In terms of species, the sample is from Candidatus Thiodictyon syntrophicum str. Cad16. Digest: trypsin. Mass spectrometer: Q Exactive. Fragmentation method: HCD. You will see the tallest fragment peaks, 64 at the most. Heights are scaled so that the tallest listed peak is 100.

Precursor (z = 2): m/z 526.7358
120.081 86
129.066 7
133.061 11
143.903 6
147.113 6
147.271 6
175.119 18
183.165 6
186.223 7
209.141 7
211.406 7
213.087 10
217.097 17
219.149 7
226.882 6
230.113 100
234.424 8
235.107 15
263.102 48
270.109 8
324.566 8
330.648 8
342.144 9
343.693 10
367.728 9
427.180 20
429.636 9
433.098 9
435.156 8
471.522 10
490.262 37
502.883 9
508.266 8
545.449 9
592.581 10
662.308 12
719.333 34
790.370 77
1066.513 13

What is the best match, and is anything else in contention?
#1 FDAGGDLSDR - 99%

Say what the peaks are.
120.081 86 imm(F)
129.066 7 int. AG
133.061 11 unknown
143.903 6 unknown
147.113 6 unknown
147.271 6 unknown
175.119 18 y1
183.165 6 unknown
186.223 7 unknown
209.141 7 unknown
211.406 7 unknown
213.087 10 unknown
217.097 17 unknown
219.149 7 unknown
226.882 6 unknown
230.113 100 unknown
234.424 8 unknown
235.107 15 a2
263.102 48 b2
270.109 8 unknown
324.566 8 unknown
330.648 8 unknown
342.144 9 unknown
343.693 10 unknown
367.728 9 unknown
427.180 20 unknown
429.636 9 unknown
433.098 9 unknown
435.156 8 unknown
471.522 10 unknown
490.262 37 y4
502.883 9 unknown
508.266 8 unknown
545.449 9 unknown
592.581 10 unknown
662.308 12 y6
719.333 34 y7
790.370 77 y8
1066.513 13 unknown

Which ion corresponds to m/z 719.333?
Peak at m/z 719.333, assigned y7: the last 7 residues (GGDLSDR), charge 1+.

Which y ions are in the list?
y1, y4, y6, y7 and y8.

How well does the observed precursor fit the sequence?
The expected m/z is 526.7358, making the error 0.0 ppm.